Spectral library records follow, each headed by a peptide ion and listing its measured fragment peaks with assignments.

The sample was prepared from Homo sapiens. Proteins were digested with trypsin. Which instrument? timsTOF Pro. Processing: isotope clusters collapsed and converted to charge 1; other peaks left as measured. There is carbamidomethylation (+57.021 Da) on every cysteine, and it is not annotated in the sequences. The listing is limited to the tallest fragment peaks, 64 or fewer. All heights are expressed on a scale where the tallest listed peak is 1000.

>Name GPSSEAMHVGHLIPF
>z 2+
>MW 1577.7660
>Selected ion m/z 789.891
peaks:
263.140 [142] (y(2)), 343.163 [20], 346.148 [23], 376.225 [19] (y(3)), 422.166 [18]
426.232 [26], 464.247 [18], 529.216 [17], 531.744 [42], 533.276 [22]
543.229 [28], 544.304 [17], 546.738 [22], 553.281 [22], 580.273 [19]
590.256 [18], 594.300 [27], 603.292 [18], 618.300 [19], 640.419 [61]
644.839 [46], 645.326 [105], 654.289 [26], 657.386 [28], 660.325 [24] (y(12)-H2O++)
662.274 [19], 671.341 [30], 675.340 [18], 691.345 [24], 732.833 [23]
746.374 [33], 759.503 [25], 772.392 [26], 775.348 [33], 780.914 [25]
791.922 [38], 797.327 [37] (b(8)), 813.521 [42], 815.375 [34], 824.505 [19]
831.496 [24], 857.432 [21], 896.401 [43] (b(9)), 914.441 [24], 953.425 [24] (b(10))
986.573 [22], 988.520 [24], 1016.438 [35], 1058.552 [49], 1081.594 [36]
1090.475 [97] (b(11)), 1096.534 [23], 1121.595 [30] (y(10)), 1175.557 [162], 1185.547 [22] (b(12)-H2O)
1203.567 [161] (b(12)), 1204.554 [34], 1268.550 [30], 1275.602 [36], 1316.650 [226] (b(13))
1338.714 [17], 1576.777 [58], 1578.827 [1000], 1585.948 [16]
Confidence: 0.99

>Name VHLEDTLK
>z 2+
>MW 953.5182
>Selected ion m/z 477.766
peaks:
215.136 [14], 228.129 [30], 236.140 [21], 237.136 [72] (b(2)), 238.083 [20]
242.183 [44], 245.071 [49], 251.146 [102], 260.193 [67] (y(2)), 294.136 [30]
312.694 [36], 321.206 [36], 328.113 [33] (internal-EDT-H2O), 346.122 [42] (internal-EDT), 350.216 [159] (b(3))
352.196 [35], 358.158 [48] (internal-LED), 361.245 [182] (y(3)), 370.747 [65], 376.244 [71]
410.249 [30], 415.192 [28], 427.281 [34], 428.232 [394] (y(7)++), 441.195 [96]
444.228 [39], 459.208 [191] (internal-LEDT), 495.214 [60], 496.231 [73], 496.317 [78]
513.346 [109], 514.350 [134], 527.311 [30], 552.264 [71], 564.231 [39]
578.257 [306], 580.248 [34], 587.300 [81] (y(5)-H2O), 594.286 [178] (b(5)), 596.272 [230]
605.315 [335] (y(5)), 638.323 [41], 641.407 [333], 642.283 [52], 651.343 [53]
659.299 [38], 677.330 [98] (b(6)-H2O), 678.330 [158], 681.359 [60], 695.331 [124] (b(6))
709.352 [110], 718.400 [1000] (y(6)), 727.365 [138], 740.474 [453], 741.408 [41]
751.452 [20], 763.418 [23], 790.423 [38] (b(7)-H2O), 808.400 [18], 808.426 [14] (b(7))
811.423 [79], 855.455 [207] (y(7)), 1439.789 [80]
Confidence: 0.99

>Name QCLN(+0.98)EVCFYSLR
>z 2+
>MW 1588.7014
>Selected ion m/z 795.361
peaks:
272.068 [124] (b(2)-NH3), 290.097 [36], 294.143 [40], 304.125 [39], 311.169 [89]
327.180 [39], 344.140 [36], 358.159 [75] (internal-LN(+0.98)E), 384.167 [40] (b(3)-H2O), 385.153 [136] (b(3)-NH3)
402.180 [68] (b(3)), 442.196 [46], 454.172 [67], 498.218 [98], 499.200 [178] (b(4)-H2O)
501.196 [37], 517.210 [41] (b(4)), 521.277 [38] (y(4)-NH3), 538.294 [136] (y(4)), 539.309 [43]
541.232 [42], 564.252 [39], 594.237 [47], 611.304 [131], 628.241 [79] (b(5)-H2O)
629.226 [102] (b(5)-NH3), 658.320 [37], 660.309 [55], 682.295 [68], 685.365 [266] (y(5))
687.362 [67], 702.347 [51], 707.320 [66], 728.293 [76] (b(6)-NH3), 736.815 [41]
745.317 [61] (b(6)), 776.463 [36], 809.441 [37], 821.436 [44], 830.400 [48]
845.398 [618] (y(6)), 891.398 [184], 944.467 [352] (y(7)), 946.461 [85], 976.530 [93]
977.528 [148], 979.527 [37], 1035.410 [46] (b(8)-NH3), 1038.471 [107], 1055.494 [37] (y(8)-H2O)
1073.510 [133] (y(8)), 1106.588 [36], 1126.509 [120], 1188.539 [506] (y(9)), 1212.537 [70]
1273.650 [48], 1301.629 [146] (y(10)), 1302.612 [47], 1346.779 [44], 1360.694 [175]
1571.702 [1000], 1587.795 [175], 1592.720 [90], 1593.860 [225]
Confidence: 0.99